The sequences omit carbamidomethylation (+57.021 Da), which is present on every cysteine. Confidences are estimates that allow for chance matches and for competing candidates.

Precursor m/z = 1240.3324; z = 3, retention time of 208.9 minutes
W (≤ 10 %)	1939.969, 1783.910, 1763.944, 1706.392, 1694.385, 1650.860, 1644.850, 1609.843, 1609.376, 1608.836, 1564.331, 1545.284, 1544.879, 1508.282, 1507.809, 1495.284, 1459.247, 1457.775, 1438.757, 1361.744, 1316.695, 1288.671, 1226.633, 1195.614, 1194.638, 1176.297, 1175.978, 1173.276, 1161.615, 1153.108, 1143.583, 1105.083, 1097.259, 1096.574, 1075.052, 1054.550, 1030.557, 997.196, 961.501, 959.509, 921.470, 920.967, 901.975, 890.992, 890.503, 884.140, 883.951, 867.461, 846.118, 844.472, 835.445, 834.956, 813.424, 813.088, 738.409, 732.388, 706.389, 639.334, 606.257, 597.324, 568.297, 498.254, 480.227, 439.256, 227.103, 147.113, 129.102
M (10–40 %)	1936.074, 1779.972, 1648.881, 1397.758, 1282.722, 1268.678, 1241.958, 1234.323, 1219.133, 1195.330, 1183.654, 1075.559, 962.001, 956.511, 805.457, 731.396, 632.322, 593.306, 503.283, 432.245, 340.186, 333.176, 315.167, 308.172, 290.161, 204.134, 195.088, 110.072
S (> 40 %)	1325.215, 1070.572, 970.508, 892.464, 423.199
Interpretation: HGLN[+0.9840]GILVSNHGARQLDGVPATIDVLPEIVEAVEGK
Assignment confidence: 0.99
PTMs: deamidation on N4
Calculated mass: 3717.9690 Da
Species: Homo sapiens
Observed mass: 3717.975 Da
Order not shown by the fragments: S9-H11, G12-L16, P20-A21, P27-E28
Fragment matches: 110.072 H immonium; 129.102 y1-H2O; 147.113 y1; 195.088 b2; 204.134 y2; 227.103 internal PE; 290.161 b3-H2O; 308.172 b3; 315.167 y3-H2O; 333.176 y3; 340.186 internal LPE; 423.199 b4; 432.245 y4; 439.256 internal VLPE; 480.227 b5; 498.254 internal PATID; 503.283 y5; 568.297 internal PEIVE; 593.306 b6; 597.324 internal PATIDV; 632.322 y6; 639.334 internal PEIVEA; 706.389 b7; 731.396 y7; 805.457 b8; 834.956 b16^2; 844.472 y8; 883.951 b17-NH3^2; 890.503 y17^2; 892.464 b17^2; 920.967 b18^2; 921.470 b18^2 13C; 956.511 y9-NH3; 961.501 b19-H2O^2; 962.001 b19-NH3^2; 970.508 b19^2; 1054.550 b21^2; 1070.572 y10; 1096.574 b22-NH3^2; 1105.083 b22^2; 1143.583 b11; 1153.108 b23-NH3^2; 1161.615 b23^2; 1183.654 y11; 1194.638 y35^3; 1219.133 b24^2; 1234.323 p-H2O^3; 1268.678 b25^2; 1282.722 y12; 1316.695 b26-NH3^2; 1325.215 b26^2; 1397.758 y13; 1457.775 y28^2; 1608.836 b31^2; 1648.881 y32^2; 1650.860 b16-H2O; 1706.392 y33^2; 1779.972 y17; 1783.910 b17; 1936.074 y19

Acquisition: In terms of species, the sample is from Homo sapiens. The sample: method: Q Exactive, LC-MS/MS. Digestion: trypsin. For these spectra the fragmentation method was HCD.